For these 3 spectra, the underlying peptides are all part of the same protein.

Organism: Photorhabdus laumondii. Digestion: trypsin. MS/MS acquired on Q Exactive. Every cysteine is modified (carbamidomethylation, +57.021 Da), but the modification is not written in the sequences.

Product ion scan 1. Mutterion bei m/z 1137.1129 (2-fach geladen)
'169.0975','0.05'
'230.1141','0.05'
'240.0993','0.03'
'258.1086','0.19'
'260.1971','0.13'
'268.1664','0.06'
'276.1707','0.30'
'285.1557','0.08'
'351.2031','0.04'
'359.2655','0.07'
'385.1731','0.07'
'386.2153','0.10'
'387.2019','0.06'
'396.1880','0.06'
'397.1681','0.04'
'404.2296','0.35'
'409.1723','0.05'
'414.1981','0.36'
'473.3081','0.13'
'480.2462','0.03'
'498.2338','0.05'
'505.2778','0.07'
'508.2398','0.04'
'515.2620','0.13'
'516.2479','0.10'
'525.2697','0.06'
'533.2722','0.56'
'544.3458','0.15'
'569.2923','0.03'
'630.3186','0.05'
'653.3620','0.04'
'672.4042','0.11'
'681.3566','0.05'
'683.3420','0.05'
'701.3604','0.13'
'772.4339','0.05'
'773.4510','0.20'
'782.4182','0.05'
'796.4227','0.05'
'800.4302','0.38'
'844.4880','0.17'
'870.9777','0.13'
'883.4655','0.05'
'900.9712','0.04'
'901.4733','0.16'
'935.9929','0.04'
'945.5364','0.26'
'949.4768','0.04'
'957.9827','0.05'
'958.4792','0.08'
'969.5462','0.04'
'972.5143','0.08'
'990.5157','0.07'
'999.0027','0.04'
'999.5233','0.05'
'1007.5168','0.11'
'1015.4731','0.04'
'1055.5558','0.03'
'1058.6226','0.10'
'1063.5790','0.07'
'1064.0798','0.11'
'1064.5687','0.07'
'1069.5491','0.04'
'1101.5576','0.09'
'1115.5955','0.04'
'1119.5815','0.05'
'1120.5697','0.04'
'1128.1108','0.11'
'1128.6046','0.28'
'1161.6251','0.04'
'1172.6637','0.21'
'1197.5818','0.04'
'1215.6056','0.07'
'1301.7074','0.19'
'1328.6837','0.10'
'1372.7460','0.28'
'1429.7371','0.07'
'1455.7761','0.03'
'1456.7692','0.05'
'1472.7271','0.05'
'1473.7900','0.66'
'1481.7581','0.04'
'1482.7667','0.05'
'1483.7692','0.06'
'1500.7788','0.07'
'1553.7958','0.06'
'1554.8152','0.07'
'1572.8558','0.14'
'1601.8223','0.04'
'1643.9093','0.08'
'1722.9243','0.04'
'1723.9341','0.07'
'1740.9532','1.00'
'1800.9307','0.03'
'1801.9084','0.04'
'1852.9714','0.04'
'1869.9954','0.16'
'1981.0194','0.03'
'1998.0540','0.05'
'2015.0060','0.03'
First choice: FKQEPAVTAENLTATQANVLK - secure
Peak identities: 169.0975 -> int PA | 230.1141 -> int TQ | 240.0993 -> int QE-H2O | 258.1086 -> int QE | 260.1971 -> y(2) | 268.1664 -> int PAV | 276.1707 -> b(2) | 285.1557 -> int ANV | 359.2655 -> y(3) | 386.2153 -> b(3)-H2O | 387.2019 -> b(3)-NH3 | 404.2296 -> b(3) | 473.3081 -> y(4) | 505.2778 -> a(4) | 515.2620 -> b(4)-H2O | 516.2479 -> b(4)-NH3 | 533.2722 -> b(4) | 544.3458 -> y(5) | 569.2923 -> int PAVTAE | 630.3186 -> b(5) | 672.4042 -> y(6) | 701.3604 -> b(6) | 772.4339 -> a(7) | 773.4510 -> y(7) | 782.4182 -> b(7)-H2O | 800.4302 -> b(7) | 844.4880 -> y(8) | 870.9777 -> y(17) 2+ | 883.4655 -> b(8)-H2O | 901.4733 -> b(8) | 945.5364 -> y(9) | 949.4768 -> b(18)-NH3 2+ | 957.9827 -> b(18) 2+ | 958.4792 -> b(18) 2+ isotope | 972.5143 -> b(9) | 990.5157 -> y(19)-H2O 2+ | 999.0027 -> b(19)-NH3 2+ | 999.5233 -> y(19) 2+ | 1007.5168 -> b(19) 2+ | 1058.6226 -> y(10) | 1063.5790 -> y(20) 2+ | 1064.0798 -> y(20) 2+ isotope | 1064.5687 -> y(20) 2+ 2nd isotope | 1101.5576 -> b(10) | 1128.1108 -> precursor-H2O 2+ | 1128.6046 -> precursor-NH3 2+ | 1172.6637 -> y(11) | 1197.5818 -> b(11)-H2O | 1215.6056 -> b(11) | 1301.7074 -> y(12) | 1328.6837 -> b(12) | 1372.7460 -> y(13) | 1429.7371 -> b(13) | 1455.7761 -> y(14)-H2O | 1456.7692 -> y(14)-NH3 | 1473.7900 -> y(14) | 1482.7667 -> b(14)-H2O | 1483.7692 -> b(14)-H2O isotope | 1500.7788 -> b(14) | 1572.8558 -> y(15) | 1601.8223 -> b(15) | 1643.9093 -> y(16) | 1723.9341 -> y(17)-NH3 | 1740.9532 -> y(17) | 1852.9714 -> y(18)-NH3 | 1869.9954 -> y(18) | 1981.0194 -> y(19)-NH3 | 1998.0540 -> y(19)

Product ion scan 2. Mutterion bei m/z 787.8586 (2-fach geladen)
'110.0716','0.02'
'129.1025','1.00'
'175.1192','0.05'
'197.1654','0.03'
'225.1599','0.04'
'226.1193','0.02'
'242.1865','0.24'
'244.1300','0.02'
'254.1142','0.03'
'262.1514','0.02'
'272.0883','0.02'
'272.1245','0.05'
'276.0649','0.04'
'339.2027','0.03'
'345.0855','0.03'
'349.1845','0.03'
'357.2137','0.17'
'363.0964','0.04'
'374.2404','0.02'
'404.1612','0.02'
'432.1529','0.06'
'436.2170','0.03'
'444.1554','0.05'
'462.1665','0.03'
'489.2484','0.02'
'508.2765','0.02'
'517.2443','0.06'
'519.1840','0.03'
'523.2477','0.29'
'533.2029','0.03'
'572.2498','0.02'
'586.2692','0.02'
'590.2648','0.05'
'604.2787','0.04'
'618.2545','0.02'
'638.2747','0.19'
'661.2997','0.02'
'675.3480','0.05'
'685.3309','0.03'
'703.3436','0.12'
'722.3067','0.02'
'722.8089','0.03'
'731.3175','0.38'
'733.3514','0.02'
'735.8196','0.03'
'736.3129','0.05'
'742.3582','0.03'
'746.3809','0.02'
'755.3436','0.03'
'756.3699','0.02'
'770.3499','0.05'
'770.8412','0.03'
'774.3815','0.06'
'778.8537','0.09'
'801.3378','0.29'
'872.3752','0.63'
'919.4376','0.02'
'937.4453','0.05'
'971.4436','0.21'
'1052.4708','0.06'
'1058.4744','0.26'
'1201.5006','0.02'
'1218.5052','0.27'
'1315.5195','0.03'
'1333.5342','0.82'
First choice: LKDCSVAYDSSSSR - secure
Peak identities: 175.1192 -> y(1) | 225.1599 -> b(2)-NH3 | 242.1865 -> b(2) | 244.1300 -> int KD | 262.1514 -> y(2) | 276.0649 -> int DC | 339.2027 -> b(3)-H2O | 345.0855 -> int DCS-H2O | 349.1845 -> y(3) | 357.2137 -> b(3) | 363.0964 -> int DCS | 404.1612 -> int KDC | 436.2170 -> y(4) | 462.1665 -> int DCSV | 489.2484 -> a(4) | 517.2443 -> b(4) | 523.2477 -> y(5) | 586.2692 -> b(5)-H2O | 604.2787 -> b(5) | 638.2747 -> y(6) | 675.3480 -> a(6) | 685.3309 -> b(6)-H2O | 703.3436 -> b(6) | 722.3067 -> y(13)-H2O 2+ | 722.8089 -> y(13)-NH3 2+ | 731.3175 -> y(13) 2+ | 746.3809 -> a(7) | 756.3699 -> b(7)-H2O | 774.3815 -> b(7) | 778.8537 -> precursor-H2O 2+ | 801.3378 -> y(7) | 872.3752 -> y(8) | 919.4376 -> b(8)-H2O | 937.4453 -> b(8) | 971.4436 -> y(9) | 1052.4708 -> b(9) | 1058.4744 -> y(10) | 1218.5052 -> y(11) | 1315.5195 -> y(12)-H2O | 1333.5342 -> y(12)

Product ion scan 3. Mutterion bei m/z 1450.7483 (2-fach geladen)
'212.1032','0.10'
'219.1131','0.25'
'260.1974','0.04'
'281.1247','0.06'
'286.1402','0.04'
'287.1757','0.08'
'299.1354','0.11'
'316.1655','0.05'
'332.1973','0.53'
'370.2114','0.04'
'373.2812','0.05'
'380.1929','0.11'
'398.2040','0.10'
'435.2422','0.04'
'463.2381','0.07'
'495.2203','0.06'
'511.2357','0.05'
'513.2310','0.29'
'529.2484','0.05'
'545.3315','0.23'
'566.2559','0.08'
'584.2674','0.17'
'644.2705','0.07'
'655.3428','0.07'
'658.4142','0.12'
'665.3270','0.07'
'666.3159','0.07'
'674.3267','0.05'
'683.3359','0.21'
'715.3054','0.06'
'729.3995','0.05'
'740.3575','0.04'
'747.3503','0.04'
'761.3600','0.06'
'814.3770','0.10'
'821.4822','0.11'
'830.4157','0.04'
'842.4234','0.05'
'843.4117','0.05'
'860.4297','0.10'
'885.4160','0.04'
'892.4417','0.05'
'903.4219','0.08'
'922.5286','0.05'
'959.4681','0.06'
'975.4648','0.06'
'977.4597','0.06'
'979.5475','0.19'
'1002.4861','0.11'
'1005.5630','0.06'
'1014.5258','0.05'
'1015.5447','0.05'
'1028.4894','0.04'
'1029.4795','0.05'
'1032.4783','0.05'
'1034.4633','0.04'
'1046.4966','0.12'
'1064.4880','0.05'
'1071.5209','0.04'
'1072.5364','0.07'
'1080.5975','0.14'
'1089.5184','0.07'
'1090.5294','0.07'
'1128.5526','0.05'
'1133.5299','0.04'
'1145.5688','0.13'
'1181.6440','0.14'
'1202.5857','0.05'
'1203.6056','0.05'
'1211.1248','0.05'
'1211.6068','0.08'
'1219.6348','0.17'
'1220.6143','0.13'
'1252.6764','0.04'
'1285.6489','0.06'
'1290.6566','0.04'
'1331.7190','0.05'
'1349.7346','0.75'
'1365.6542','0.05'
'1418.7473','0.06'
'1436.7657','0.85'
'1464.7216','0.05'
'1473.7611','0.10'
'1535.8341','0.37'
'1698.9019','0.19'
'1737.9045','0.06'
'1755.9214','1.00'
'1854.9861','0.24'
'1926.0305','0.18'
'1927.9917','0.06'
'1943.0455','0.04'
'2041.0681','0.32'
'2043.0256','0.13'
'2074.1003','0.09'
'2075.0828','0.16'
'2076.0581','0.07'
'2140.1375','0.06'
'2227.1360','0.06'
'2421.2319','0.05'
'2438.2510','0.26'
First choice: FAIMPNSVDAVGYVSPATTGTYIGDLLK - secure
Peak identities: 212.1032 -> int PN | 219.1131 -> b(2) | 260.1974 -> y(2) | 281.1247 -> int PNS-H2O | 286.1402 -> int VDA | 299.1354 -> int PNS | 316.1655 -> int AIM | 332.1973 -> b(3) | 373.2812 -> y(3) | 398.2040 -> int PNSV | 435.2422 -> a(4) | 463.2381 -> b(4) | 513.2310 -> int PNSVD | 545.3315 -> y(5) | 584.2674 -> int PNSVDA | 658.4142 -> y(6) | 761.3600 -> b(7) | 821.4822 -> y(7) | 842.4234 -> b(8)-H2O | 843.4117 -> b(8)-NH3 | 860.4297 -> b(8) | 922.5286 -> y(8) | 975.4648 -> b(9) | 979.5475 -> y(9) | 1028.4894 -> b(10)-H2O | 1029.4795 -> b(10)-NH3 | 1046.4966 -> b(10) | 1080.5975 -> y(10) | 1128.5526 -> b(11)-NH3 | 1145.5688 -> b(11) | 1181.6440 -> y(11) | 1202.5857 -> b(12) | 1203.6056 -> b(12) isotope | 1211.1248 -> y(24)-NH3 2+ | 1211.6068 -> y(24)-NH3 2+ isotope | 1219.6348 -> y(24) 2+ | 1252.6764 -> y(12) | 1331.7190 -> y(13)-H2O | 1349.7346 -> y(13) | 1365.6542 -> b(13) | 1418.7473 -> y(14)-H2O | 1436.7657 -> y(14) | 1464.7216 -> b(14) | 1535.8341 -> y(15) | 1698.9019 -> y(16) | 1737.9045 -> y(17)-H2O | 1755.9214 -> y(17) | 1854.9861 -> y(18) | 1926.0305 -> y(19) | 2041.0681 -> y(20) | 2140.1375 -> y(21) | 2227.1360 -> y(22) | 2421.2319 -> y(24)-NH3 | 2438.2510 -> y(24)

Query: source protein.
DUF3383 family protein (GPY51_13675, A0A6L9JKJ2).

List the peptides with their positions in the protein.
LKDCSVAYDSSSSR (151-164), FAIMPNSVDAVGYVSPATTGTYIGDLLK (165-192), FKQEPAVTAENLTATQANVLK (320-340).

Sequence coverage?
Coverage 13% (63/490 residues).